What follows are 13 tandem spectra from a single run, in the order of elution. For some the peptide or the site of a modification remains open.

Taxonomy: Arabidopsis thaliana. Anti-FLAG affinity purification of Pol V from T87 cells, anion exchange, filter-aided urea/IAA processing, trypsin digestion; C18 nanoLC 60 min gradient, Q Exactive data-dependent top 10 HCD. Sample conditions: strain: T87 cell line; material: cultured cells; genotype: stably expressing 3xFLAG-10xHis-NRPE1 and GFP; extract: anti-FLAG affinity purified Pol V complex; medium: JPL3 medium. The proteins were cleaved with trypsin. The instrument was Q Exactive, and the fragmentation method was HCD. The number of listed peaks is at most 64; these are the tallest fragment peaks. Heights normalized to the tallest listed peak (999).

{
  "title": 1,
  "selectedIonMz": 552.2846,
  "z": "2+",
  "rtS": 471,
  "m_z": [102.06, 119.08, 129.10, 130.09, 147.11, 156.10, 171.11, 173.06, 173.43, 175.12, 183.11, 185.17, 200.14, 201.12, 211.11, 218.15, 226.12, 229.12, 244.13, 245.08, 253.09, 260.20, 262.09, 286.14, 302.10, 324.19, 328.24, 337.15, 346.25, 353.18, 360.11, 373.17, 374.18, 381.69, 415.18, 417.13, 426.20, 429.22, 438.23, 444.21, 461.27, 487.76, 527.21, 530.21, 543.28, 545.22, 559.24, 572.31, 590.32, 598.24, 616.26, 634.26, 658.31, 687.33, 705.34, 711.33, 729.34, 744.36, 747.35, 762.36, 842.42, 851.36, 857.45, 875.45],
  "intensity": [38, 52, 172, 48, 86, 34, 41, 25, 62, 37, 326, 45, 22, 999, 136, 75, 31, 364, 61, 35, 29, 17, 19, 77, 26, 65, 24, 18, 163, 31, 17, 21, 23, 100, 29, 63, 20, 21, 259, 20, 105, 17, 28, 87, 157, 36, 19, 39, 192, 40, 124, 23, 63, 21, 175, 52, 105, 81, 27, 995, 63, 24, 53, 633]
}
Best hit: EVLGDEDKAK (0.99)
Peak assignments: y1 147.11 | y2 218.15 | y3 346.25 | y4 461.27 | y5 590.32 | y6 705.34 | y6^2 353.18 | y7 762.36 | y7^2 381.69 | y8 875.45 | y8^2 438.23 | y9^2 487.76 | b2 229.12 | y1-H2O 129.10 | y1-NH3 130.09 | y2-H2O 200.14 | y3-H2O 328.24 | y5-H2O 572.31 | y6-H2O 687.33 | y7-H2O 744.36 | y7-NH3^2 373.17 | y8-H2O 857.45 | y8-H2O^2 429.22 | b2-H2O 211.11 | b3-H2O 324.19 | a1 102.06 | a2 201.12 | precursor-H2O^2 543.28 | int LG 171.11 | int GD 173.06 | int DK 244.13 | int DE 245.08 | int LGD 286.14 | int GDE 302.10 | int DED 360.11 | int LGDE 415.18 | int GDED 417.13 | int EDKA 444.21

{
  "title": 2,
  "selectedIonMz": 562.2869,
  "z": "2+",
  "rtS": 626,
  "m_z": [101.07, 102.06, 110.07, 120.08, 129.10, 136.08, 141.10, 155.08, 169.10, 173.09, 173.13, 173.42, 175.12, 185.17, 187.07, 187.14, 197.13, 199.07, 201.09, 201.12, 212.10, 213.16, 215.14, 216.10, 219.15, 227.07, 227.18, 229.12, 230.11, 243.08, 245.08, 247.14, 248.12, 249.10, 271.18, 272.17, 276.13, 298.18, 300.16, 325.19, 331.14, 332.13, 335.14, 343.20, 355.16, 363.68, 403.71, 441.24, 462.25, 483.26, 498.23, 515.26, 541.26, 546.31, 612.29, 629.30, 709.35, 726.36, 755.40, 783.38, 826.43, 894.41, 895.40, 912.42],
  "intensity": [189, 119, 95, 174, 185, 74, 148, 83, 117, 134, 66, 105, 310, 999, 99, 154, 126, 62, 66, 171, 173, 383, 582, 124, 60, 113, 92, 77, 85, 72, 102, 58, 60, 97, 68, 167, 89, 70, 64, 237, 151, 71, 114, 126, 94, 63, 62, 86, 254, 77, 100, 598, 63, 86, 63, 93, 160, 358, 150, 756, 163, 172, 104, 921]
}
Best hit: EAPAGEKPEPV (0.85)
Peak assignments: y2 215.14 | y4 441.24 | y7 755.40 | y8 826.43 | y9^2 462.25 | b2 201.09 | y2-H2O 197.13 | a1 102.06 | a2 173.09

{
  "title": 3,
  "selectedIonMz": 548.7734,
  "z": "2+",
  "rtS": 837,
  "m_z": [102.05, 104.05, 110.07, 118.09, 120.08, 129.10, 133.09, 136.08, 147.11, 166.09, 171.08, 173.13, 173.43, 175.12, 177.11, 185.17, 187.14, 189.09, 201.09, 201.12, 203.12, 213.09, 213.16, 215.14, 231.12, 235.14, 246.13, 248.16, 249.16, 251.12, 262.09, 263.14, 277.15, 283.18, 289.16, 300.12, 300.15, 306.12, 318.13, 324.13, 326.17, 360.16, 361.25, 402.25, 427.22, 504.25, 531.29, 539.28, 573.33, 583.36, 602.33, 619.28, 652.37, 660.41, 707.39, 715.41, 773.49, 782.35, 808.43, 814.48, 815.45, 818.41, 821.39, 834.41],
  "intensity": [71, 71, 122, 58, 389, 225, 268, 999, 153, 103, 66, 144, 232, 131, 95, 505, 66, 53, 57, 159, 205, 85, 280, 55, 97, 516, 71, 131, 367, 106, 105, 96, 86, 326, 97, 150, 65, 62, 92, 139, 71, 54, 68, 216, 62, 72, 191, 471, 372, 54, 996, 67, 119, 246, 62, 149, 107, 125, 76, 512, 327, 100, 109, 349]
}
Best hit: YVTC(cam)PDITK (0.75)
Peak assignments: y1 147.11 | y2 248.16 | y3 361.25 | y5 573.33 | y7 834.41 | b2 263.14 | y1-H2O 129.10 | a2 235.14 | int PDI 326.17 | int PDIT 427.22 | Y immonium 136.08

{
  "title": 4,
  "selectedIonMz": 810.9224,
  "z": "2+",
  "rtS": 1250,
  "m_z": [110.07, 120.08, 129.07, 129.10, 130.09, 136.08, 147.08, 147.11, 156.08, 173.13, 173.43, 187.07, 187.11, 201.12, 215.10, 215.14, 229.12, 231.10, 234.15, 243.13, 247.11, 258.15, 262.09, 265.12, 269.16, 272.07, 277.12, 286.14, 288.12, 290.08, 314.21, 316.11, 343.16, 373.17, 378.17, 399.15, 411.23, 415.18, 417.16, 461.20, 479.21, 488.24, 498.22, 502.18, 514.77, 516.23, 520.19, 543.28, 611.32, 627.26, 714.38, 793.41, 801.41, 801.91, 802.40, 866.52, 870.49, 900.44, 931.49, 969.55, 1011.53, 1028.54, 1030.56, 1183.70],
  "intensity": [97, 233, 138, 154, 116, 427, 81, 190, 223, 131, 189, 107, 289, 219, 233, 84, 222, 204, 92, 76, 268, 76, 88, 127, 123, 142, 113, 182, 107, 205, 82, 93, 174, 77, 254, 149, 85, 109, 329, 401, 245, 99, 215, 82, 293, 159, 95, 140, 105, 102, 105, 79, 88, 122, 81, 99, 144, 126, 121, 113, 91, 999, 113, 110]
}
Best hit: EC(cam)FTLVRPLNNEK as its M+1 isotope (0.99)
Peak assignments: y1 147.11 | y6 714.38 | y7 870.49 | y8 969.55 | y10 1183.70 | b2 290.08 | y1-H2O 129.10 | y1-NH3 130.09 | y2-H2O 258.15 | y3-NH3 373.17 | b2-H2O 272.07 | b4-H2O 520.19 | a2 262.09 | precursor-H2O^2 801.41 | precursor-NH3^2 801.91 | F immonium 120.08

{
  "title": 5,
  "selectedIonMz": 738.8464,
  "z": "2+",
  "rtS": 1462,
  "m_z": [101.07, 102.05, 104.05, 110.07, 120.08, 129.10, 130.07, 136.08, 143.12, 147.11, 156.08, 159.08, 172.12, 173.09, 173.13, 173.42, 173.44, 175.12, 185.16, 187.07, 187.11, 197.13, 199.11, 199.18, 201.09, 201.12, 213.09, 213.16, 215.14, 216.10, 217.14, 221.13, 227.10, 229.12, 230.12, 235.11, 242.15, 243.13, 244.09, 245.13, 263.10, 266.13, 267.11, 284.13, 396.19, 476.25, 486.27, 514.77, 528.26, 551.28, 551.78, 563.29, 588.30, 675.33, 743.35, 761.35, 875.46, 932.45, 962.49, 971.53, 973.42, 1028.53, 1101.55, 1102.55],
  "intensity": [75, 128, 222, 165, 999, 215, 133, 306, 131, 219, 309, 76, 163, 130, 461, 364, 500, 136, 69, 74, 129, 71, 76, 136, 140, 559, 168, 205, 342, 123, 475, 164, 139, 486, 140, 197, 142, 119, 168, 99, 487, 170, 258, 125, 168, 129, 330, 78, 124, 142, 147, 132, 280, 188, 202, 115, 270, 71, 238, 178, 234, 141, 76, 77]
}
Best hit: FDAGLTESQMIQH (0.99)
Peak assignments: y1 156.08 | y2 284.13 | y4 528.26 | y6 743.35 | y8 973.42 | b2 263.10 | y2-H2O 266.13 | y2-NH3 267.11 | a2 235.11 | int AGL 242.15 | int DAG 244.09 | Q immonium 101.07 | E immonium 102.05 | M immonium 104.05 | H immonium 110.07 | F immonium 120.08

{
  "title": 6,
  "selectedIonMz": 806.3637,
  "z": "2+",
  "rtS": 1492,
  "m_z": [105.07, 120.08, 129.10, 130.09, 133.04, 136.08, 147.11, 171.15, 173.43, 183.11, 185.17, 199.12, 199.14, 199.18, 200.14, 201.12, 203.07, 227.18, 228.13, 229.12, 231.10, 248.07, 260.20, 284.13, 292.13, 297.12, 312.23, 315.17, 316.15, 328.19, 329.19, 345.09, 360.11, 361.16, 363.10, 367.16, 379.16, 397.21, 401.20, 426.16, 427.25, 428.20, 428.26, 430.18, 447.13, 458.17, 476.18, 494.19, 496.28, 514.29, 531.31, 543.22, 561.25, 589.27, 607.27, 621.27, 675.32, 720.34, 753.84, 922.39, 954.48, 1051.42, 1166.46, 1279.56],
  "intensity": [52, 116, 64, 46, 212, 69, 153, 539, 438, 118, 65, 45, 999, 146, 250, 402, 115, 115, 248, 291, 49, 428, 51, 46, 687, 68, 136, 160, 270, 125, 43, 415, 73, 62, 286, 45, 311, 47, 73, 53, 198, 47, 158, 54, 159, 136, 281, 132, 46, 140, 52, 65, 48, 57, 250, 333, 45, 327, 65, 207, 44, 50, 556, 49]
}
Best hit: DRGYEVSDEDINLS (0.99)
Peak assignments: b5 621.27 | b6 720.34 | b8 922.39 | b9 1051.42 | b10 1166.46 | b11 1279.56 | b13^2 753.84 | y2-H2O 201.12 | y3-H2O 315.17 | y3-NH3 316.15 | int DED 360.11 | Y immonium 136.08

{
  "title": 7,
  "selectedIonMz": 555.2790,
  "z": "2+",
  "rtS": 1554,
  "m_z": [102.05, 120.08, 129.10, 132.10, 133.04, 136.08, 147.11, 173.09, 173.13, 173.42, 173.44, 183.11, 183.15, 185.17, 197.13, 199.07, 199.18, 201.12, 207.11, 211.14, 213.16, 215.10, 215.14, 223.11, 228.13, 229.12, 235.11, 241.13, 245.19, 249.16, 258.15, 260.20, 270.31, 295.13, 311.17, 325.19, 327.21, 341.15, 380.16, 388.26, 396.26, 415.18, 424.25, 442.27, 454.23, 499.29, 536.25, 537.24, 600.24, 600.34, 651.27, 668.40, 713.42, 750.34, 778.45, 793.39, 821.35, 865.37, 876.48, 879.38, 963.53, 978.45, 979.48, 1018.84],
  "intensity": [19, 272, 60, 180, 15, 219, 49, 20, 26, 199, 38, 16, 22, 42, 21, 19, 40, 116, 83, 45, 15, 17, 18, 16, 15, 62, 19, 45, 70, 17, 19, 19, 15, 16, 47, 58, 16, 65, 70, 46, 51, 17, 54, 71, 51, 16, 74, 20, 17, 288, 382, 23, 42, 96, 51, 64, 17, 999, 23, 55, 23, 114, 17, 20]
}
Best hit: TRYDDVDLI (0.99)
Peak assignments: y1 132.10 | y2 245.19 | b2 258.15 | b4 536.25 | b5 651.27 | b6 750.34 | b7 865.37 | b8 978.45 | b2-NH3 241.13 | int DL-CO 201.12 | int DV 215.10 | int DL 229.12 | Y immonium 136.08

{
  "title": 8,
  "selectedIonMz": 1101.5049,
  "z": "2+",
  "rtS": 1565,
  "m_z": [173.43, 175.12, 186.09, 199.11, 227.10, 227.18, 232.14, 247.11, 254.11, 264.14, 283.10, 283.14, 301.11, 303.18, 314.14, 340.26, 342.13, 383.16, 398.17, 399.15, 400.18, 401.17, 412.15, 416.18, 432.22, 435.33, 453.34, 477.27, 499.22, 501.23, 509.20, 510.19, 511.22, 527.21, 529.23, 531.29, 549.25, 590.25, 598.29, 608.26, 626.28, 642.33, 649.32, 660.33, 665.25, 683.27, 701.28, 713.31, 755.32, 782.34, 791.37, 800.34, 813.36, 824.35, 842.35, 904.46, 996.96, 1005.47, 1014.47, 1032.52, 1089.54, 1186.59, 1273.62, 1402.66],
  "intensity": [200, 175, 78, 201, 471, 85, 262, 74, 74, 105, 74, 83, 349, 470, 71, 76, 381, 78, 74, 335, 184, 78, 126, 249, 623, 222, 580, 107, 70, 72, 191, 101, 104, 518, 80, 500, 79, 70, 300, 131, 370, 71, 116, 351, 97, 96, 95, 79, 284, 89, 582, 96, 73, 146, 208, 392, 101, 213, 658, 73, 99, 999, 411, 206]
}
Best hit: SSPEN(deam)GQVESPGQIMEVEAGR (0.95)
Peak assignments: y1 175.12 | y2 232.14 | y3 303.18 | y4 432.22 | y5 531.29 | y6 660.33 | y7 791.37 | y8 904.46 | y9 1032.52 | y10 1089.54 | y11 1186.59 | y12 1273.62 | y13 1402.66 | y19^2 1014.47 | b4 401.17 | b7 701.28 | b8 800.34 | y6-H2O 642.33 | y19-H2O^2 1005.47 | b3-H2O 254.11 | b4-H2O 383.16 | b7-H2O 683.27 | b8-H2O 782.34 | int GQ 186.09 | int PE-CO 199.11 | int PE 227.10 | int PGQ 283.14 | int N(deam)GQ 301.11 | int SPE 314.14 | int PEN(deam) 342.13 | int PEN(deam)G 399.15 | int N(deam)GQV 400.18 | int PEN(deam)GQ 527.21 | int PEN(deam)GQV 626.28

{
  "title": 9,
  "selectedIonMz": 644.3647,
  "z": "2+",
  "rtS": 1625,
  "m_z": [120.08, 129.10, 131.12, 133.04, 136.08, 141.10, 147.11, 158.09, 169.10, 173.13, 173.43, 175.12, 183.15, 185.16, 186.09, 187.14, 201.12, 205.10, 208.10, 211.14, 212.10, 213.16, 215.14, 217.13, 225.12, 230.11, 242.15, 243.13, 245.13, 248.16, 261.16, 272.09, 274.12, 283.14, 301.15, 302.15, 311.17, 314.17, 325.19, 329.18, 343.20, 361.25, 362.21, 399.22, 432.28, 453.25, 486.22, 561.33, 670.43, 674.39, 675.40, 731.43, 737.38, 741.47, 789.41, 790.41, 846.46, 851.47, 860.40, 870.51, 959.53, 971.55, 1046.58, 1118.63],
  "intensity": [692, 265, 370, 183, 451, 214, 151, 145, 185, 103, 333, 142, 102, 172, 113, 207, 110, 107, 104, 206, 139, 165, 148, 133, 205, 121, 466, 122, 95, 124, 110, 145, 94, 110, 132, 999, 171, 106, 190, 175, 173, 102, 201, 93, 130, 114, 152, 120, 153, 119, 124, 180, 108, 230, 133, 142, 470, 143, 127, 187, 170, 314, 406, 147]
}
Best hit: LQSLN(deam)GIEALTK (0.99)
Peak assignments: y1 147.11 | y2 248.16 | y3 361.25 | y4 432.28 | y5 561.33 | y7 731.43 | y8 846.46 | y9 959.53 | y10 1046.58 | b2 242.15 | b3 329.18 | y1-H2O 129.10 | b2-NH3 225.12 | b3-H2O 311.17 | int IEA 314.17 | int LN(deam)GI 399.22

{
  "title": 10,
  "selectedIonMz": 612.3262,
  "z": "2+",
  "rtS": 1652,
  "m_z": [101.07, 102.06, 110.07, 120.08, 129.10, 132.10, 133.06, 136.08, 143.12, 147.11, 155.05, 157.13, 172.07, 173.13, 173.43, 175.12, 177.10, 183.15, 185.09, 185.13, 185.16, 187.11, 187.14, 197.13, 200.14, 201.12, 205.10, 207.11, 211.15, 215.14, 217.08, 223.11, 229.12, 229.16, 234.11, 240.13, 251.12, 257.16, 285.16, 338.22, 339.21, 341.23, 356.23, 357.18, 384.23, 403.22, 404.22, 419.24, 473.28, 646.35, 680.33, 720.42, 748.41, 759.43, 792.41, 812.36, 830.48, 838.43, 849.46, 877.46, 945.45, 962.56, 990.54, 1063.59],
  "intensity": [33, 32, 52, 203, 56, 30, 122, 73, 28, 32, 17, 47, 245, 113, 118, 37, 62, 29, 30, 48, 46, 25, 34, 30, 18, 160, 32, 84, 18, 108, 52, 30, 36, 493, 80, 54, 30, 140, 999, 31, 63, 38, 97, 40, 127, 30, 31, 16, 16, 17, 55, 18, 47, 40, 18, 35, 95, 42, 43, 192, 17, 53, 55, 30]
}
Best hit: ALRPYFELTN (0.99)
Peak assignments: y1 133.06 | y2 234.11 | b2 185.13 | b3 341.23 | b6 748.41 | b7 877.46 | b8 990.54 | y2-NH3 217.08 | a2 157.13 | a6 720.42 | E immonium 102.06 | F immonium 120.08 | Y immonium 136.08

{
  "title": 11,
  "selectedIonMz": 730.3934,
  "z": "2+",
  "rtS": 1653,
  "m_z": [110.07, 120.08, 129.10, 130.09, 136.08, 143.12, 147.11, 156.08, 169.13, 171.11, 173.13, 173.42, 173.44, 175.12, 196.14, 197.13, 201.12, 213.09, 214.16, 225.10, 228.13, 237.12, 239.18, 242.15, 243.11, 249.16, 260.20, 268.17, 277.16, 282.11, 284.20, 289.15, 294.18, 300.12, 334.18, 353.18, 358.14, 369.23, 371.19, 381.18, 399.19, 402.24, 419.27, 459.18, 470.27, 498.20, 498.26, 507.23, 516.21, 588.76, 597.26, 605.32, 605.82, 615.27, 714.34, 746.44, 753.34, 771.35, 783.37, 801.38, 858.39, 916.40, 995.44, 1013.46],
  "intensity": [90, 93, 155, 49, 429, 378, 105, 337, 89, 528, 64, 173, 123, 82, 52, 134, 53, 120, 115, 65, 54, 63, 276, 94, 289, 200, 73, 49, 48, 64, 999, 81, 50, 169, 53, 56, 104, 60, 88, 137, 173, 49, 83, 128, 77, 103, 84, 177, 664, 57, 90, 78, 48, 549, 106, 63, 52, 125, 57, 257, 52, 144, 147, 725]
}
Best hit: unknown

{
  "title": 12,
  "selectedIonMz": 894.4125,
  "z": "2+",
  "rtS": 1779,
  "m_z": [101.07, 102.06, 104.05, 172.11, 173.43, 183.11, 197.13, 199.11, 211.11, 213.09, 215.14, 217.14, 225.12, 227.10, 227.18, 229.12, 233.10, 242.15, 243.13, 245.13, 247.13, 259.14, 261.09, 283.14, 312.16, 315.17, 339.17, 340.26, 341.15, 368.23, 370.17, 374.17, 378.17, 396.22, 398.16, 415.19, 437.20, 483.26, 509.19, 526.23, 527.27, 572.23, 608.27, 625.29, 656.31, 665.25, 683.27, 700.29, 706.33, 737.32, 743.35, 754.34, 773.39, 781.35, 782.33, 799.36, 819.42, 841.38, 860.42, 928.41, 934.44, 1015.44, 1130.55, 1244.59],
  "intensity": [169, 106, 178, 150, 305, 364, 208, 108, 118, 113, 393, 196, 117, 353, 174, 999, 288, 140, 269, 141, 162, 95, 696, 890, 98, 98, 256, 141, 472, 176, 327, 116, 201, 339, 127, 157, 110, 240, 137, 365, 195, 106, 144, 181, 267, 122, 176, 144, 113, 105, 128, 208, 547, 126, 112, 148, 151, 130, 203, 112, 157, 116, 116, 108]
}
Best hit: SSPENGQVESPGQIMEV (0.90)
Peak assignments: y2 247.13 | y3 378.17 | y7 773.39 | y8 860.42 | b6 572.23 | b7 700.29 | b8 799.36 | b9 928.41 | b10 1015.44 | y2-H2O 229.12 | b7-NH3 683.27 | b8-H2O 781.35 | b8-NH3 782.33 | int PGQ 283.14 | int PEN 341.15 | int SPGQ 370.17 | int IME 374.17 | int PGQI 396.22 | int PENG 398.16 | int PENGQ 526.23 | int PENGQV 625.29 | int PGQIME 656.31 | Q immonium 101.07 | E immonium 102.06 | M immonium 104.05

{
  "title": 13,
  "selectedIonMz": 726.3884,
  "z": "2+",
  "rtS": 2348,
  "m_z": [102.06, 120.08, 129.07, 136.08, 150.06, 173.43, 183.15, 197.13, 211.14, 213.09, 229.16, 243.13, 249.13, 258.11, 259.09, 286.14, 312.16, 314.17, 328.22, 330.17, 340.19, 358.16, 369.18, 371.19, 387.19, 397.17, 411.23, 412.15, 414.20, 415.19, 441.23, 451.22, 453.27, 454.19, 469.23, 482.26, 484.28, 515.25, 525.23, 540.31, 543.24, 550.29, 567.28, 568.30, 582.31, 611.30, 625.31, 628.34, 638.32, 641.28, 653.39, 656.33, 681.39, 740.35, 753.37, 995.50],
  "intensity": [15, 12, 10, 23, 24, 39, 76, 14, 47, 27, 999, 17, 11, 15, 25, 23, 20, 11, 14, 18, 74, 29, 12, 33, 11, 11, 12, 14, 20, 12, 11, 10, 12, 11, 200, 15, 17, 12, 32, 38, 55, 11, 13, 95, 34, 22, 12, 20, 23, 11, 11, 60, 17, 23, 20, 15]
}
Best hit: GDLGAELPIEEVPI (0.98)
Peak assignments: y2 229.16 | y3 328.22 | b3 286.14 | b5 414.20 | b6 543.24 | b7 656.33 | b8 753.37 | b10 995.50 | y2-H2O 211.14 | y5-H2O 568.30 | y6-H2O 681.39 | b6-H2O 525.23 | b7-H2O 638.32 | a6 515.25 | a7 628.34 | int GA 129.07 | int VP 197.13 | int EL 243.13 | int GAE 258.11 | int EE 259.09 | int AEL 314.17 | int ELP 340.19 | int EEV 358.16 | int LGAE 371.19 | int AELP 411.23 | int ELPI 453.27 | int PIEE 469.23 | E immonium 102.06